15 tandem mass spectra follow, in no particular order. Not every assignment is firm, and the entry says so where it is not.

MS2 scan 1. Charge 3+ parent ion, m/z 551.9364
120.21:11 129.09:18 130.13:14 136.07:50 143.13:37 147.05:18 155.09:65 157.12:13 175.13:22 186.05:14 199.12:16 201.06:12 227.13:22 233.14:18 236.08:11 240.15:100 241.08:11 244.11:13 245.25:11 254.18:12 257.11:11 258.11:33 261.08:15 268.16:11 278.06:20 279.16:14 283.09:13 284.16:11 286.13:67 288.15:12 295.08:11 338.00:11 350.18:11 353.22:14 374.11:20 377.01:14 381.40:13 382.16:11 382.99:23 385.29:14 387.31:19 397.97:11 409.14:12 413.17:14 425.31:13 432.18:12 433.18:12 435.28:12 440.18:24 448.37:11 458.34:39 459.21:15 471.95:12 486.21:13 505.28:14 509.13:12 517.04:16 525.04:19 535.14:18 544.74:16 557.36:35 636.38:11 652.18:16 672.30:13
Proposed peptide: no confident match

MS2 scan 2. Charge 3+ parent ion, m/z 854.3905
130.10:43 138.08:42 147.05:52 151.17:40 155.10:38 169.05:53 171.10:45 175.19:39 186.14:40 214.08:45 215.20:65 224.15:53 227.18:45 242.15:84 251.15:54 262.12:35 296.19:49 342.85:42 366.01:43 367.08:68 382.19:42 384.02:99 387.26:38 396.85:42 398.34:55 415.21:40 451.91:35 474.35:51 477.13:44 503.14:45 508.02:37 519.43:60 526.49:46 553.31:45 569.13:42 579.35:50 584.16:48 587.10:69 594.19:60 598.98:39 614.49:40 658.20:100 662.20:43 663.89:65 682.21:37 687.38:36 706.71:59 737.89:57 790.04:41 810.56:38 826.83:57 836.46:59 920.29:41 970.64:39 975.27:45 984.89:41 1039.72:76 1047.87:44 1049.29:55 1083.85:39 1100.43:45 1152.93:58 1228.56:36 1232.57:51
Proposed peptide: not identified

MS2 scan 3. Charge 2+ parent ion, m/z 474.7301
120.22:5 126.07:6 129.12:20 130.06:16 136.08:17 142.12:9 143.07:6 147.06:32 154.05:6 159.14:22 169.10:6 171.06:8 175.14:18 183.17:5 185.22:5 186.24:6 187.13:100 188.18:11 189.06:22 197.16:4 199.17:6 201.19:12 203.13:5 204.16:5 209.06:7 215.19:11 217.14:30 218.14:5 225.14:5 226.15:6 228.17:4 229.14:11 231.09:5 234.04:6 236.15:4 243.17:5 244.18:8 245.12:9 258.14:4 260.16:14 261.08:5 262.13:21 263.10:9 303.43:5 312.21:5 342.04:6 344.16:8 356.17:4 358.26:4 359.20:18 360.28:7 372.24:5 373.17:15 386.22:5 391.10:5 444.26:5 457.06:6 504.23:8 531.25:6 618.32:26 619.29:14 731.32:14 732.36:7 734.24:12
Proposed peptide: YS[Phospho]SGTLLK - highly likely or Y[Phospho]SSGTLLK - less likely or YSS[Phospho]GTLLK - less likely
Too few site-determining ions to place the modification firmly.
Chemical formula: C39H66N9O16P
Intensity explained: 22%
Annotation for the first candidate: 147.06 y1 | 260.16 y2 | 373.17 y3 | 531.25 y5 | 618.32 y6 | 129.12 y1-H2O | 243.17 y2-NH3 | 356.17 y3-NH3 | 344.16 y7-H3PO4++ | 457.06 b4-H2O | 619.29 y6 iso1

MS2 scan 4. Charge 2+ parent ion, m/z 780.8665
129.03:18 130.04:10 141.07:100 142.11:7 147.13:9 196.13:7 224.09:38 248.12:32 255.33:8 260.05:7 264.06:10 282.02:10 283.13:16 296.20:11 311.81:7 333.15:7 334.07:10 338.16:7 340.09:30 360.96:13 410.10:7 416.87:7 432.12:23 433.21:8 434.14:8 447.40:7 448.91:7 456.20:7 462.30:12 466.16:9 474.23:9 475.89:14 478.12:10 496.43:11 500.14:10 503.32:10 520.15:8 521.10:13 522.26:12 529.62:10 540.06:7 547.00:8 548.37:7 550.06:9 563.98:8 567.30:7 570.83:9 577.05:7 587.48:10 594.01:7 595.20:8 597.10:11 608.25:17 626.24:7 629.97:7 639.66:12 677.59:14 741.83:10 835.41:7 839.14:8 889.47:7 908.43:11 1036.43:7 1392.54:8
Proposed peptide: not identified

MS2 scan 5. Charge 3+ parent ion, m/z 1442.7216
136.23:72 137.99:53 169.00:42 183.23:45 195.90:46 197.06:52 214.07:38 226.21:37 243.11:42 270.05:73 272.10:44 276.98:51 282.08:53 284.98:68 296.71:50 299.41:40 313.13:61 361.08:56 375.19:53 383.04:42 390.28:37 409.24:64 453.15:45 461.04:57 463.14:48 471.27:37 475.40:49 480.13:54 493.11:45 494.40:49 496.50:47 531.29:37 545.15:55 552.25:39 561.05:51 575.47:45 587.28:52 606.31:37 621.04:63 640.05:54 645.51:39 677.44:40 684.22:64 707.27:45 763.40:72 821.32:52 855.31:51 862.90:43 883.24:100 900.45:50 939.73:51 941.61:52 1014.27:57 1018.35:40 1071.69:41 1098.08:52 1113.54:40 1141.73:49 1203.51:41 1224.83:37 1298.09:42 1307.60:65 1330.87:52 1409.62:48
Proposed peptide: no peptide assigned

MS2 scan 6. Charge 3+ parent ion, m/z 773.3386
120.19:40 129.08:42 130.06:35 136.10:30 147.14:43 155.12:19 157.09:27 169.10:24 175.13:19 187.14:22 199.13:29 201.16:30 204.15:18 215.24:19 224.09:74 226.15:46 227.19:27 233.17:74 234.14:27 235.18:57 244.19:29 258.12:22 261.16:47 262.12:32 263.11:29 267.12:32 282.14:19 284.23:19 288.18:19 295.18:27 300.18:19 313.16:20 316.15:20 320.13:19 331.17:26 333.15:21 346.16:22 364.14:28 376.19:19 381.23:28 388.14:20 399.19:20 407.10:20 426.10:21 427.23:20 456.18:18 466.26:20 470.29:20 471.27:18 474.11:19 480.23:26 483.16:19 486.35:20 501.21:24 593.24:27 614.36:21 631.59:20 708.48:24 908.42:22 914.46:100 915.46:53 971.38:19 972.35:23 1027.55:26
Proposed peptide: unidentified

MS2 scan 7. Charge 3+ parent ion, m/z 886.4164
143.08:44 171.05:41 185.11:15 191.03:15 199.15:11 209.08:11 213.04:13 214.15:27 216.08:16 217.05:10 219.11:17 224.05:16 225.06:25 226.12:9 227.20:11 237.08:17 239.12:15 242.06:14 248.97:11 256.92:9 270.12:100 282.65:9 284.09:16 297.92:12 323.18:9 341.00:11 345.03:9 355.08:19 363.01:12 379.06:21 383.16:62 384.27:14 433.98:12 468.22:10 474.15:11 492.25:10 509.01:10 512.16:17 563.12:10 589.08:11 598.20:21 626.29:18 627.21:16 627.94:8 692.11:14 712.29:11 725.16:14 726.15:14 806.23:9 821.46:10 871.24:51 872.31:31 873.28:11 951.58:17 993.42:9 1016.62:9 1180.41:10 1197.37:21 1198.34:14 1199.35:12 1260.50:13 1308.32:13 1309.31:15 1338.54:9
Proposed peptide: no reliable match

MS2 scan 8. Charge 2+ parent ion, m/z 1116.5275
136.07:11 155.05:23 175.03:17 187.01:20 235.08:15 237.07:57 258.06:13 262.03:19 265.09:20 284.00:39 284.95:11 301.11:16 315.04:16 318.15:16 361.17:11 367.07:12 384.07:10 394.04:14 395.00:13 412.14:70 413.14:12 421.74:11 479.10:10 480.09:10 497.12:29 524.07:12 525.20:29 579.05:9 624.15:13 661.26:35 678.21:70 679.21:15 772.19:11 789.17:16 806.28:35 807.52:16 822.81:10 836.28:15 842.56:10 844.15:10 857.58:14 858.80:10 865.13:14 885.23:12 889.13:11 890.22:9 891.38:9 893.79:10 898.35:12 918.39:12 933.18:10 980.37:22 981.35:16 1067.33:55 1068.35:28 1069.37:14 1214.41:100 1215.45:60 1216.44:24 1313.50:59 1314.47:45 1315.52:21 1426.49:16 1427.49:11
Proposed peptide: unknown

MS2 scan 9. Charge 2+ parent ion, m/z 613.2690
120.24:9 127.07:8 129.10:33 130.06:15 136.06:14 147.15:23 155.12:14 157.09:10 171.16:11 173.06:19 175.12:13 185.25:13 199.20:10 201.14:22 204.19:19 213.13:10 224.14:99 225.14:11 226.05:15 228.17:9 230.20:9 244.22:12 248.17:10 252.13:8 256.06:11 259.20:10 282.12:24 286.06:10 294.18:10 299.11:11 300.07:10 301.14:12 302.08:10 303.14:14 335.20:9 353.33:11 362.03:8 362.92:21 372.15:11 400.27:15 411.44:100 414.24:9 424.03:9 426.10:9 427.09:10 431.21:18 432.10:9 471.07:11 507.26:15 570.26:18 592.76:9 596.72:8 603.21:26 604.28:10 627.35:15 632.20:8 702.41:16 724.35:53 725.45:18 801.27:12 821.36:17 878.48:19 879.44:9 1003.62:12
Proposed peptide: no peptide assigned

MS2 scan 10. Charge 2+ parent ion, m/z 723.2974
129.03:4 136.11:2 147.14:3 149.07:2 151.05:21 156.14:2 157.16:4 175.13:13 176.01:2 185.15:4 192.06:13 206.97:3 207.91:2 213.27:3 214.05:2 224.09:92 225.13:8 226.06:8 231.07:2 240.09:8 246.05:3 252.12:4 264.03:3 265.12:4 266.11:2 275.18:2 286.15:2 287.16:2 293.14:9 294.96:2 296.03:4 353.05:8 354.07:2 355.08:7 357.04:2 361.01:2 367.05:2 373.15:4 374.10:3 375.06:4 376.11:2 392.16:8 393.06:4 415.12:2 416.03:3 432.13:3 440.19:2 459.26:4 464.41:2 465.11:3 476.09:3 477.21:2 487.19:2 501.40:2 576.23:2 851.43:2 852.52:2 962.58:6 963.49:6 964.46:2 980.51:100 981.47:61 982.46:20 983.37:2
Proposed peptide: AGS[Phospho]APS[Phospho]S[Phospho]FLLKK - almost certain
Chemical formula: C55H95N14O25P3
Intensity explained: 2%
Annotation: 147.14 y1 | 275.18 y2 | 501.40 y4 | 296.03 b3

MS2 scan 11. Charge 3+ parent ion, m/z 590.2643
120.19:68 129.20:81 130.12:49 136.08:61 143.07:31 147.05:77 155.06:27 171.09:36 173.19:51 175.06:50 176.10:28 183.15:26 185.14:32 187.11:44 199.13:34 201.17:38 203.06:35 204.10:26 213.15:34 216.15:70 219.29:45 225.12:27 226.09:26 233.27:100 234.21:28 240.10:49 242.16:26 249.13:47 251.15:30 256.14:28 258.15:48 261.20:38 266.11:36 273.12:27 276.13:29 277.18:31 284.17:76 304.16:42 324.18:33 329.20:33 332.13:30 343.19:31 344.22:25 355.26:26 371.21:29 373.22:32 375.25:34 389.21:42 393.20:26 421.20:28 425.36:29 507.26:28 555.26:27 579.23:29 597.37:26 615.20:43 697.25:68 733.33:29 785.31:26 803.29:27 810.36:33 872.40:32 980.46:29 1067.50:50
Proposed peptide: unknown

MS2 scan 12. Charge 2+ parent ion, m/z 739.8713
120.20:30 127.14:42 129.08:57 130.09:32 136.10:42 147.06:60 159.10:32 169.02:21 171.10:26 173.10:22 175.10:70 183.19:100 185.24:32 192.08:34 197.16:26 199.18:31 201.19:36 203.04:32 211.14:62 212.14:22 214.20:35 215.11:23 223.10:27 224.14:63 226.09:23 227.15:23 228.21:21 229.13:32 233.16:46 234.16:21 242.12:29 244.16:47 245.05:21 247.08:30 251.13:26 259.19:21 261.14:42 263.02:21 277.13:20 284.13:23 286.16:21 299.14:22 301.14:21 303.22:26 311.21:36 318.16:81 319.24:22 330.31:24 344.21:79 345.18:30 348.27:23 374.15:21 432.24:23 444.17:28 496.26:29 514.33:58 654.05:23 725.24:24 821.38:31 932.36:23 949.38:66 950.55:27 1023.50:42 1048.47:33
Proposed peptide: none found

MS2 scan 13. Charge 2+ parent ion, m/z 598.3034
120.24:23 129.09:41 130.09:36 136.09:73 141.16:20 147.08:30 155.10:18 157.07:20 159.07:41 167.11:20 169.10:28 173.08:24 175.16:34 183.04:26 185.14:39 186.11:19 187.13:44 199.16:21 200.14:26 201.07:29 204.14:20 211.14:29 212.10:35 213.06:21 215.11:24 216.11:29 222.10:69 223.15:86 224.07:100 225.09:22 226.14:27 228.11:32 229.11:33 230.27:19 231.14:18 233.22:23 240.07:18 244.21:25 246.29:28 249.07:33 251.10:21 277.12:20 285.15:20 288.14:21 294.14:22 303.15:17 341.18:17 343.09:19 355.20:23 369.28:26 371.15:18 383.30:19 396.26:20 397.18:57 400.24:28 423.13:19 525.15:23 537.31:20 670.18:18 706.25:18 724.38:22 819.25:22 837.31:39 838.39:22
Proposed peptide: none found

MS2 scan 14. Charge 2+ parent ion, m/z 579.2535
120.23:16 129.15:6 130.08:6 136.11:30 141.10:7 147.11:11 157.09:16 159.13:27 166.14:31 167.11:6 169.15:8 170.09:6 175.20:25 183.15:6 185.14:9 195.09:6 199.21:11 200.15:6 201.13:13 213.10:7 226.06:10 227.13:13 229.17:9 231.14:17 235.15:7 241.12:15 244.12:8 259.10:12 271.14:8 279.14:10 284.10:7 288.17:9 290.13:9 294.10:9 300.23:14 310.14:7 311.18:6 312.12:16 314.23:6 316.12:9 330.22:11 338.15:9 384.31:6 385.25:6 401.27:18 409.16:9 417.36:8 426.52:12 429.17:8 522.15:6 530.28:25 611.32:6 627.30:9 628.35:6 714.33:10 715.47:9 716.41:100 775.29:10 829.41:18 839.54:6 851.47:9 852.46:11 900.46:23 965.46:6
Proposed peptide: no reliable match

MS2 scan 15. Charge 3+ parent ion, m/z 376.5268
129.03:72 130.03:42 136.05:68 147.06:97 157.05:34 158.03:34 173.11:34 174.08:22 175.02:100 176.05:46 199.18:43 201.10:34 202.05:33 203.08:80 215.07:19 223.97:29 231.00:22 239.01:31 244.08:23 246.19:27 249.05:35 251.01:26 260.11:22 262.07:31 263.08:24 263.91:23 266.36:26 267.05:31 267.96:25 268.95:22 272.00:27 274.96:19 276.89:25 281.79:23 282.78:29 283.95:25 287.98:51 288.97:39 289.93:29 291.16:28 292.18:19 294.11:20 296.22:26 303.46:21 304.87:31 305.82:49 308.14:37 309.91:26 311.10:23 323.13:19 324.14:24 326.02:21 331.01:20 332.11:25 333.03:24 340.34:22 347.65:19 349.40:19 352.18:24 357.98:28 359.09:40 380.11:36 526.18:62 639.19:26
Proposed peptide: none found

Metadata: Sample source (organism): Mus musculus. The measurements were made on Orbitrap Fusion Lumos. Fragments were measured at unit resolution, so match them within 0.5 m/z.